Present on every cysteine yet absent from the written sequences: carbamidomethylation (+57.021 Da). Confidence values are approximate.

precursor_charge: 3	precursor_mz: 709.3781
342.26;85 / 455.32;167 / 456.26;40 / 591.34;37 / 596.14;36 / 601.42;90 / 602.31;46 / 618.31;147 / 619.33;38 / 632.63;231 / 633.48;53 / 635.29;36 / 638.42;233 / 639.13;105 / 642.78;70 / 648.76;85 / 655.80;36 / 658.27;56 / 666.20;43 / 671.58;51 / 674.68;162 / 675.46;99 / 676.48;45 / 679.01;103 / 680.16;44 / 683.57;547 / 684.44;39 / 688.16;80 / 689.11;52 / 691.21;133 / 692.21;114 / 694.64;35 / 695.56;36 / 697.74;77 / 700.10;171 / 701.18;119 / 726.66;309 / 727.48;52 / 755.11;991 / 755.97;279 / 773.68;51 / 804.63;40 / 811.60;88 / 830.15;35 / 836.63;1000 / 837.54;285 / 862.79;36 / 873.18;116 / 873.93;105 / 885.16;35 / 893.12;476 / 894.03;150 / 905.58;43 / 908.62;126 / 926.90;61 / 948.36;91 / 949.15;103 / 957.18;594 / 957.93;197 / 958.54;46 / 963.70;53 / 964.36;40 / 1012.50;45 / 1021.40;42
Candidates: {"NVQLYGPTNFSPVINHVAR": "90%"}
Mods: none
Chemical formula: C96H148N28O27
Calculated monoisotopic mass: 2125.1069 Da
Precursor mass error: +2.6 ppm
Backbone bonds with an ion: 6 of 18
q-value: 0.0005
Residues the ladder does not order: N1-V2, P7-S11, P12-R19
Fragment matches: y8 at 905.58; y13²⁺ at 726.66; y14²⁺ at 755.11; y15²⁺ at 836.63; y16²⁺ at 893.12; y17²⁺ at 957.18; y17³⁺ at 638.42; b3 at 342.26; b4 at 455.32; b5 at 618.31; b4 M+1 at 456.26; b5 M+1 at 619.33

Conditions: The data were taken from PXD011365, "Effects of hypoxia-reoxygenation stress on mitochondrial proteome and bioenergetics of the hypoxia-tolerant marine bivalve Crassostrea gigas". The sample derives from Magallana gigas. Sample details: material: gill mitochondria; extract: phosphoprotein-enriched mitochondrial proteins. Protein digestion was performed with trypsin. Fragment m/z values are accurate only to about 0.5.